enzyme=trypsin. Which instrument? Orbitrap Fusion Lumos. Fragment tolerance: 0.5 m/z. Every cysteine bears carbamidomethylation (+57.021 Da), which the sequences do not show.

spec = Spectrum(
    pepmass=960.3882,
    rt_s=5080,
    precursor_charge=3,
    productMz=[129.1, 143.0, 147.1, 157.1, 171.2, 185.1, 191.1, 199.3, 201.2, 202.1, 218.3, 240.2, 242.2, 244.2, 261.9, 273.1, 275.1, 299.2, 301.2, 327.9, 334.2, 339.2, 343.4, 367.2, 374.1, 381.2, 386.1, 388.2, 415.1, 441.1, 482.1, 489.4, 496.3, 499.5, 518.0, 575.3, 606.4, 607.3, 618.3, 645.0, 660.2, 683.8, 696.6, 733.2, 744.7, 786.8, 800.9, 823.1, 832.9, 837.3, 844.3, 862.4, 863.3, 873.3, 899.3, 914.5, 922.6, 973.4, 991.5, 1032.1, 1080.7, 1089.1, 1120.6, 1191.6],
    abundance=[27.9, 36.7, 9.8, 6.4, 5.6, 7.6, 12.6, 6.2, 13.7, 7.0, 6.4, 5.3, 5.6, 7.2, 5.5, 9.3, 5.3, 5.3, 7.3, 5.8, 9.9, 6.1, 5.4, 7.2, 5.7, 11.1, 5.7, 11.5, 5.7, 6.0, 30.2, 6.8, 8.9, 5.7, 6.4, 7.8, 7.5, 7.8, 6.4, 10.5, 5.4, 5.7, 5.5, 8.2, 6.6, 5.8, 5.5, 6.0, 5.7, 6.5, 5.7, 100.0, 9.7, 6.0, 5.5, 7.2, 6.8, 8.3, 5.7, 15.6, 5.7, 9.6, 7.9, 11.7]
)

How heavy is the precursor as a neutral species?
2878.143 Da, which is the difference m/z − 1.00728 multiplied by 3.

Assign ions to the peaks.
147.1: y1, 275.1: y2, 388.2: y3, 489.4: y4, 733.2: y6, 367.2: y6++, 862.4: y7, 991.5: y8, 496.3: y8++, 1120.6: y9, 1191.6: y10, 334.2: b3, 606.4: b6, 129.1: y1-H2O, 973.4: y8-H2O, 1032.1: y18-H3PO4++, 201.2: b2-H2O, 191.1: a2, 863.3: y7 iso1

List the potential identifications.
#1 SMDSNAIAEEQDS[+79.9663]DDAEEEDETLKK (prob. 98%)

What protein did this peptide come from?
Serine/threonine-protein kinase ATG1 (ATG1, P53104), residues 635 to 659.

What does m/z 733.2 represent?
The ion y6 accounts for m/z 733.2: the last 6 residues (DETLKK), charge 1+.

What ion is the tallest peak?
The signal at m/z 862.4 corresponds to y7, namely the last 7 residues (EDETLKK), charge 1+.